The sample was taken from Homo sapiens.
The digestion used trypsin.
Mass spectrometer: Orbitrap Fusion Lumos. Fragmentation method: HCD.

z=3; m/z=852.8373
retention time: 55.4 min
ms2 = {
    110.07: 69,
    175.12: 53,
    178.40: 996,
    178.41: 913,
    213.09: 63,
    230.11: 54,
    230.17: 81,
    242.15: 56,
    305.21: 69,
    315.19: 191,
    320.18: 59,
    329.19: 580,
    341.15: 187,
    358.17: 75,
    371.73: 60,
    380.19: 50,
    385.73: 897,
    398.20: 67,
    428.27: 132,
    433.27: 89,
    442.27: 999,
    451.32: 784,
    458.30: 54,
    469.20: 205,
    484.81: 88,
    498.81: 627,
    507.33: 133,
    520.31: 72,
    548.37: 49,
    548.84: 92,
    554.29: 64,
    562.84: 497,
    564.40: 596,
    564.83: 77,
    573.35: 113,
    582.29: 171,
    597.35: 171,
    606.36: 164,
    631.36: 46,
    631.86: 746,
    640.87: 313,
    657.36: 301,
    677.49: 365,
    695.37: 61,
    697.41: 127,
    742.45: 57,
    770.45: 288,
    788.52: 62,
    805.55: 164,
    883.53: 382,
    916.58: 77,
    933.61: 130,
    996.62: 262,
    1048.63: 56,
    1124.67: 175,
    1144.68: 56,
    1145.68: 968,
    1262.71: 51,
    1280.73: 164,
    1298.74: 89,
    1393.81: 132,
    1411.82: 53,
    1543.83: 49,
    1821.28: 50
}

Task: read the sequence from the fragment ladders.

Precursor m/z = 852.8373, charge = 3+, neutral mass = 2555.490 Da.

y ions read from the C-terminal end; the starting point is water plus a proton (19.018):
y1 451.32: +432.30 = K(+304.21)
y2 564.40: +113.08 = L/I
y3 677.49: +113.09 = L/I
y4 805.55: +128.06 = Q
y5 933.61: +128.06 = Q
y6 1048.63: +115.02 = D
y7 1145.68: +97.05 = P
From the last y ion to the whole peptide (MH+): 1410.82 = an unresolved gap

Reading the b ions from the N-terminus, with a proton (1.007) as the start:
b1 433.27: +432.26 = Q with the terminal +304.21
b2 520.31: +87.04 = S
b3 657.36: +137.05 = H
b4 770.45: +113.09 = L/I
b5 883.53: +113.08 = L/I
b6 996.62: +113.09 = L/I
b7 1124.67: +128.05 = Q
b9 1298.74: +174.07 = maybe S + S
b10 1411.82: +113.08 = L/I

So far the sequence reads (+304.21)-QSHLLLQ<174.07>LPDQQLLK(+304.21), with masses in place of the unread parts. L stands for leucine or isoleucine, which have the same mass.

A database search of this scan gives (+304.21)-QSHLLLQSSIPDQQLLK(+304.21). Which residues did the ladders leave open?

SS weighs 174.064, for the gap of 174.07.
Its calculated mass is 2555.493 Da, and the precursor gives 2555.490.

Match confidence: 0.99
Labelled peaks:
y1 +K(+304.21): 451.32
y2 +L: 564.40
y3 +L: 677.49
y4 +Q: 805.55
y5 +Q: 933.61
y6 +D: 1048.63
y7 +P: 1145.68
y7^2: 573.35
b1 +(+304.21)-Q: 433.27
b2 +S: 520.31
b3 +H: 657.36
b3^2: 329.19
b4 +L: 770.45
b4^2: 385.73
b5 +L: 883.53
b5^2: 442.27
b6 +L: 996.62
b6^2: 498.81
b7 +Q: 1124.67
b7^2: 562.84
b8^2 +S: 606.36
b9 +S: 1298.74
b10 +I: 1411.82
y4-NH3: 788.52
y5-NH3: 916.58
y7-NH3^2: 564.83
b3-H2O^2: 320.18
b8-H2O^2: 597.35
b9-H2O: 1280.73
b9-H2O^2: 640.87
b10-H2O: 1393.81
b10-H2O^2: 697.41
a4: 742.45
internal PD: 213.09
internal LQ: 242.15
internal PDQ: 341.15
internal PDQQ: 469.20
internal PDQQL: 582.29
internal PDQQLL: 695.37
immonium H: 110.07
whole tag: 305.21